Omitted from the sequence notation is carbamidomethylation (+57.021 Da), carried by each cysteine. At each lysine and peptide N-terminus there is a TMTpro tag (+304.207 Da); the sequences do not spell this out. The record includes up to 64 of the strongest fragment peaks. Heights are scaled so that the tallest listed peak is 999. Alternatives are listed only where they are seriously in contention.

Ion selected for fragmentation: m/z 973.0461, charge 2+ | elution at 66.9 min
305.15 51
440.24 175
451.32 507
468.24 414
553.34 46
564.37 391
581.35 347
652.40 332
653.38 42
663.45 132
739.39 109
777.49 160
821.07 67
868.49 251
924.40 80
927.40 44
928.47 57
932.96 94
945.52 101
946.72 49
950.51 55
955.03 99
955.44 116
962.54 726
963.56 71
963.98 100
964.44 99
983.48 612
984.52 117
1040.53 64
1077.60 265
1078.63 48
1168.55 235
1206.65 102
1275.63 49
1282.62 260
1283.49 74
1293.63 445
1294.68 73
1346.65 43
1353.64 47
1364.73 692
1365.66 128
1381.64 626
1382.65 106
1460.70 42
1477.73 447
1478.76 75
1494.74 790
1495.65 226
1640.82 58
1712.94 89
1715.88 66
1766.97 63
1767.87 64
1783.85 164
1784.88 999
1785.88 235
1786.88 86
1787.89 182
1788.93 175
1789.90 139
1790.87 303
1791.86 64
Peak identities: 451.32 is y1 +K, 564.37 is y2 +L, 663.45 is y3 +V, 777.49 is y4 +N, 962.54 is y6 +GQ, 1077.60 is y7 +D, 1206.65 is y8 +E, 1293.63 is y9 +S, 1364.73 is y10 +A, 1477.73 is y11 +I, 468.24 is b1 +Y, 581.35 is b2 +I, 652.40 is b3 +A, 739.39 is b4 +S, 868.49 is b5 +E, 983.48 is b6 +D, 1040.53 is b7 +G, 1168.55 is b8 +Q, 1282.62 is b9 +N, 1381.64 is b10 +V, 1494.74 is b11 +L, 945.52 is y6-NH3, 1275.63 is y9-H2O, 1346.65 is y10-H2O, 1460.70 is y11-NH3, 440.24 is a1, 553.34 is a2, 955.44 is a6, 1353.64 is a10, 963.98 is parent-H2O^2, 653.38 is b3 isotope, 963.56 is y6 isotope, 984.52 is b6 isotope, 1078.63 is y7 isotope, 1283.49 is b9 isotope, 1294.68 is y9 isotope, 1365.66 is y10 isotope, 1382.65 is b10 isotope, 1478.76 is y11 isotope, 1495.65 is b11 isotope
Match: YIASEDGQNVLK - 0.99
Modifications: only the fixed ones
Calculated mass: 1944.0813 Da
Intensity explained: 74%
Cleavages seen: 11 of 11
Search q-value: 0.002
From protein: Phosphate-binding protein (KY5_3809, A0A291QBG6)
Protein positions: 340-351
Species: Streptomyces formicae
Cleavage: one end was not made by the enzyme
Order not shown by the fragments: none

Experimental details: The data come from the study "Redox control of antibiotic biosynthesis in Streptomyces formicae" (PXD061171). The sample comes from Streptomyces formicae. For digestion, trypsin was used. Recorded with CID fragmentation (instrument: Orbitrap Eclipse). The fragment scans are low resolution (about ±0.5 m/z).